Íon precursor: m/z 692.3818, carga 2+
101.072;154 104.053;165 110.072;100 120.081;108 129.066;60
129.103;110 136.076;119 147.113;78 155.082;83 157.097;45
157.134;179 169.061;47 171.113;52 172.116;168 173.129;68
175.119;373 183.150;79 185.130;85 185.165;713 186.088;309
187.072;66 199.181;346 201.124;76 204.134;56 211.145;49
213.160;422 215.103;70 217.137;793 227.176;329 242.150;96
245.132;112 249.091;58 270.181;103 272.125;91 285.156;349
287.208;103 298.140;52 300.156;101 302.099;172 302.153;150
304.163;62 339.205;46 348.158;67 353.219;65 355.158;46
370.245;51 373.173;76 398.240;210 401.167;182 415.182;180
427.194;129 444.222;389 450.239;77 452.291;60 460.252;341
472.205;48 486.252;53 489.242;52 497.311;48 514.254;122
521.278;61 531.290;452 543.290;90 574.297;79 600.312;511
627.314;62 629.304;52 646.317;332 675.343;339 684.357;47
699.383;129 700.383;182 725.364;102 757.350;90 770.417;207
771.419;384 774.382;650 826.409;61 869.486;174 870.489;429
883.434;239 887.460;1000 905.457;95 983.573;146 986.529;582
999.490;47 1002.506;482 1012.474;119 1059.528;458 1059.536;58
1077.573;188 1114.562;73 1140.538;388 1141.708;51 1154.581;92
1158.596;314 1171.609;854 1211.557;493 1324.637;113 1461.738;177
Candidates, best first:
1) LVGQVLQDAGVER	confident, 99%
PTMs: none; Chemical formula: C59H102N18O20; Monoisotopic mass: 1382.7518 Da; Mass error: -2.0 ppm; Bonds covered: 10 of 12; Order taken from the database: L1-V2, G10-V11
Fragment ions: 101.07 is immonium Q, 175.12 is y1, 185.17 is a2, 213.16 is b2, 270.18 is b3, 285.16 is internal VGQ, 304.16 is y2, 370.25 is a4, 398.24 is b4, 460.25 is y4, 497.31 is b5, 531.29 is y5, 646.32 is y6, 757.35 is y7-NH3, 774.38 is y7, 887.46 is y8, 986.53 is y9, 1154.58 is y11-NH3, 1171.61 is y11

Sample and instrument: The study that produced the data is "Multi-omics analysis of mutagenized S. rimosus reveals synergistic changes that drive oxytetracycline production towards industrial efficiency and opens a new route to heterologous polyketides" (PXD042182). The specimen is from Streptomyces rimosus subsp. rimosus. Sample details: material: cells. The enzyme used for digestion was trypsin. Recorded on Q Exactive HF. These are deconvoluted peaks, so an ion of higher charge, the precursor included, can appear at its 1+ m/z.